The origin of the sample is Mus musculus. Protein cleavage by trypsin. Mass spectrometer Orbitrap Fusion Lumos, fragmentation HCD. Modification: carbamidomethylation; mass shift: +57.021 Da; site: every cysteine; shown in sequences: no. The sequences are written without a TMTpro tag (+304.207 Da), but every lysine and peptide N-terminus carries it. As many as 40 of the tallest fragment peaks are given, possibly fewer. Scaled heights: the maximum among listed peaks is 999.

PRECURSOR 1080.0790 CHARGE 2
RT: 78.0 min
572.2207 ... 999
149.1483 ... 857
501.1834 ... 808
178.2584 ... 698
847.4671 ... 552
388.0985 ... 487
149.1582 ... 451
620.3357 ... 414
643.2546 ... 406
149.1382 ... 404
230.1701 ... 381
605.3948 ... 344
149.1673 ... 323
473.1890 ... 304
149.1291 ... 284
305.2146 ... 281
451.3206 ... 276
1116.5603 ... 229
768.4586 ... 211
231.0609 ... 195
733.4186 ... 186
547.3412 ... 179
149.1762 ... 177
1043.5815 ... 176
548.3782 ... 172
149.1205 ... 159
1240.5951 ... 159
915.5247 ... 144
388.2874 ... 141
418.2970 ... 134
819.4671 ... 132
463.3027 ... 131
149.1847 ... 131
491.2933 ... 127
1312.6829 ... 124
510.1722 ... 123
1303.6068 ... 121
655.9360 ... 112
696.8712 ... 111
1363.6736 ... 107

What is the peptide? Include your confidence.
WELNPGDGAFYGPK 99%

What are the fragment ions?
451.3206	y1
548.3782	y2
605.3948	y3
768.4586	y4
915.5247	y5
1043.5815	y7
1312.6829	y10
491.2933	b1
620.3357	b2
733.4186	b3
847.4671	b4
1116.5603	b7
463.3027	a1
819.4671	a4
305.2146	tag ion